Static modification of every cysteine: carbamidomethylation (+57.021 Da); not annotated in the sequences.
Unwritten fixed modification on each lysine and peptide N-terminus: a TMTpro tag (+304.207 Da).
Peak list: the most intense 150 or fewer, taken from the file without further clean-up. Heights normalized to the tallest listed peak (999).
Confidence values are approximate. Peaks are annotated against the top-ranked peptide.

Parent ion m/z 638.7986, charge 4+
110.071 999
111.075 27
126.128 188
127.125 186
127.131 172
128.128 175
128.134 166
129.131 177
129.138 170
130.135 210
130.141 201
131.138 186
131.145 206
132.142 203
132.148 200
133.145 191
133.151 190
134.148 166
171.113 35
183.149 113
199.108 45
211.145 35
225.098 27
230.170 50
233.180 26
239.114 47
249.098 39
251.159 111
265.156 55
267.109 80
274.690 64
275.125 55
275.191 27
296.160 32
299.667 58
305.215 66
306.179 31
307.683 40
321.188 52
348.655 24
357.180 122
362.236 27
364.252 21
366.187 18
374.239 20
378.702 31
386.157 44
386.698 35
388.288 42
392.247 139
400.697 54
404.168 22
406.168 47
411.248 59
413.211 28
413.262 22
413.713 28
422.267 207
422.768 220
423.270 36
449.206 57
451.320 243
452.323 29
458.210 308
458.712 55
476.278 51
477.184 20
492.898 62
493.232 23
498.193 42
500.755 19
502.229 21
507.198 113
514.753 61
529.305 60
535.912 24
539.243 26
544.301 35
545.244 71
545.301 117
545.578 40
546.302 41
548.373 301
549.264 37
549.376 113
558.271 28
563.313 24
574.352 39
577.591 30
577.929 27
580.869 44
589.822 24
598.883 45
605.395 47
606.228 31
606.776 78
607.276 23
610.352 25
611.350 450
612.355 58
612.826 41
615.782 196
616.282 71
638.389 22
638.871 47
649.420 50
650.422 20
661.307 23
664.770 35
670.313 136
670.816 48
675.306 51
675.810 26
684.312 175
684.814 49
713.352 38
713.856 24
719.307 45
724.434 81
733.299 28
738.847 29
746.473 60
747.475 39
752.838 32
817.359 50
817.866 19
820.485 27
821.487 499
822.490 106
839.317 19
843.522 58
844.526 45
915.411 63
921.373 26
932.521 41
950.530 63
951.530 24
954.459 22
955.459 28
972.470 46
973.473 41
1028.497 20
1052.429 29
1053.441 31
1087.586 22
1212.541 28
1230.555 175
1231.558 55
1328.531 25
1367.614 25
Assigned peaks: 451.320 [y1+]; 611.350 [y2+]; 306.179 [y2++]; 724.434 [y3+]; 821.487 [y4+]; 411.248 [y4++]; 950.530 [y5+]; 1087.586 [y6+]; 544.301 [y6++]; 612.826 [y7++]; 392.247 [b1+]; 529.305 [b2+]; 265.156 [b2++]; 348.655 [b3++]; 406.168 [b4++]; 507.198 [b6++]; 1328.531 [b9+]; 664.770 [b9++]; 733.299 [b10++]; 932.521 [y5-H2O+]; 299.667 [b3-H3PO4++]; 713.352 [b4-H3PO4+]; 357.180 [b4-H3PO4++]; 400.697 [b5-H3PO4++]; 915.411 [b6-H3PO4+]; 458.210 [b6-H3PO4++]; 498.193 [b6-H2O++]; 1028.497 [b7-H3PO4+]; 514.753 [b7-H3PO4++]; 558.271 [b8-H3PO4++]; 1230.555 [b9-H3PO4+]; 615.782 [b9-H3PO4++]; 1367.614 [b10-H3PO4+]; 684.312 [b10-H3PO4++]; 752.838 [b11-H3PO4++]; 817.359 [b12-H3PO4++]; 364.252 [a1+]; 183.149 [internal PI-CO]; 211.145 [internal PI]; 239.114 [internal HE-CO]; 249.098 [internal HE-H2O]; 267.109 [internal HE]; 275.125 [internal HH]; 386.157 [internal HHE-H2O]; 404.168 [internal HHE]; 477.184 [internal SDHH]; 110.071 [Imm-H]; 305.215 [cleaved tag]; 126.128 [reporter ion]; 127.125 [reporter ion]; 127.131 [reporter ion]; 128.128 [reporter ion]; 128.134 [reporter ion]; 129.131 [reporter ion]; 129.138 [reporter ion]; 130.135 [reporter ion]; 130.141 [reporter ion]; 131.138 [reporter ion]; 131.145 [reporter ion]; 132.142 [reporter ion]; 132.148 [reporter ion]; 133.145 [reporter ion]; 133.151 [reporter ion]; 134.148 [reporter ion]; 111.075 [Imm-H 13C]; 452.323 [y1+ 13C]; 458.712 [b6-H3PO4++ 13C]; 612.355 [y2+ 13C]; 616.282 [b9-H3PO4++ 13C]; 684.814 [b10-H3PO4++ 13C]; 817.866 [b12-H3PO4++ 13C]; 822.490 [y4+ 13C]; 951.530 [y5+ 13C]; 1231.558 [b9-H3PO4+ 13C]
First choice: SHS[Phospho]DSDLSDHHEPICK
Certainty: secure, 99%
Competing matches: n/a
Chemical formula: C91[13C]14H165N26[15N]4O39PS; Bonds covered: 12 of 15; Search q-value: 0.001; Source protein: Protein phosphatase Slingshot homolog 2 (SSH2, Q76I76); Protein positions: 459-474; Order not fixed by the main ion series: S5-D6, L7-D9

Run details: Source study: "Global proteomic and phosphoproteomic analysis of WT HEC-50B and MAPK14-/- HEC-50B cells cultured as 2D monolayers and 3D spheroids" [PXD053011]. This sample is of Homo sapiens origin. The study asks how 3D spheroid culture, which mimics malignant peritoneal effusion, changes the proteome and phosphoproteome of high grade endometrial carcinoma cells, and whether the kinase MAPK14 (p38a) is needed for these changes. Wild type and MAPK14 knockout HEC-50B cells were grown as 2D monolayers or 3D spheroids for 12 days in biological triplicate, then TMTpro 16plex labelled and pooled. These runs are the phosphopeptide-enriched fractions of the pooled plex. Recorded for this sample: strain: HEC-50B; material: cells; time: 12 days culture; extract: phosphopeptides (Fe-NTA enrichment); mixed conditions: wild type and MAPK14 knockout, 2D monolayer and 3D spheroid; fraction: 4. Peptides were produced with trypsin as the protease. Acquisition details: instrument Orbitrap Exploris 480, fragmentation HCD.